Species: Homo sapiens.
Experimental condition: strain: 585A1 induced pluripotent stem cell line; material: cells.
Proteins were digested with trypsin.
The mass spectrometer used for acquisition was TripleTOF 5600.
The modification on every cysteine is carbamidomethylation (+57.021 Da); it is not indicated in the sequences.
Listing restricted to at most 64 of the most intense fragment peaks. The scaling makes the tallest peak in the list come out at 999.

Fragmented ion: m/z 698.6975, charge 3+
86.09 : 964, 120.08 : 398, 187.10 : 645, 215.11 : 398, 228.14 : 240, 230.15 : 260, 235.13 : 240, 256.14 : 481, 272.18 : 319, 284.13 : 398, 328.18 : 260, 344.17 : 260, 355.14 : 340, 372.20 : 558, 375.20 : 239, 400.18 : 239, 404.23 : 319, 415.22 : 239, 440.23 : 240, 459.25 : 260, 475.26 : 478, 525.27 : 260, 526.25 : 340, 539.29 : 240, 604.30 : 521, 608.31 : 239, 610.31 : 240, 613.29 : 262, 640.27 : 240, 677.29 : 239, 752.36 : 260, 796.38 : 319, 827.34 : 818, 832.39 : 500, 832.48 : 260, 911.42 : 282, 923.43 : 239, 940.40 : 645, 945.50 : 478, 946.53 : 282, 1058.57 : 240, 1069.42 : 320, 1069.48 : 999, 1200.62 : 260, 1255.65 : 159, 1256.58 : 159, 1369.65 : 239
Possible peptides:
#1 FFTQDINGILLDIEAQTR 90%
Formula: C94H148N24O30; Calculated monoisotopic mass: 2093.0793 Da; Protein match: Ubinuclein-1 (UBN1, Q9NPG3); Residues: 383-400; Taxon: Homo sapiens; Observed mass: 2093.071 Da; Order not fixed by the main ion series: F1-I6, N7-G8, L11-I13, Q16-R18
Fragment assignments:
86.09 : 964 <imm L/I>, 120.08 : 398 <imm F>, 187.10 : 645 <unassigned>, 215.11 : 398 <unassigned>, 228.14 : 240 <unassigned>, 230.15 : 260 <unassigned>, 235.13 : 240 <unassigned>, 256.14 : 481 <unassigned>, 272.18 : 319 <unassigned>, 284.13 : 398 <unassigned>, 328.18 : 260 <unassigned>, 344.17 : 260 <unassigned>, 355.14 : 340 <unassigned>, 372.20 : 558 <unassigned>, 375.20 : 239 <unassigned>, 400.18 : 239 <unassigned>, 404.23 : 319 <y3+>, 415.22 : 239 <unassigned>, 440.23 : 240 <unassigned>, 459.25 : 260 <unassigned>, 475.26 : 478 <y4+>, 525.27 : 260 <unassigned>, 526.25 : 340 <unassigned>, 539.29 : 240 <unassigned>, 604.30 : 521 <y5+>, 608.31 : 239 <unassigned>, 610.31 : 240 <unassigned>, 613.29 : 262 <unassigned>, 640.27 : 240 <unassigned>, 677.29 : 239 <unassigned>, 752.36 : 260 <b6+>, 796.38 : 319 <unassigned>, 827.34 : 818 <unassigned>, 832.39 : 500 <unassigned>, 832.48 : 260 <unassigned>, 911.42 : 282 <unassigned>, 923.43 : 239 <b8+>, 940.40 : 645 <unassigned>, 945.50 : 478 <y8+>, 946.53 : 282 <unassigned>, 1058.57 : 240 <y9+>, 1069.42 : 320 <unassigned>, 1069.48 : 999 <unassigned>, 1200.62 : 260 <unassigned>, 1255.65 : 159 <unassigned>, 1256.58 : 159 <unassigned>, 1369.65 : 239 <unassigned>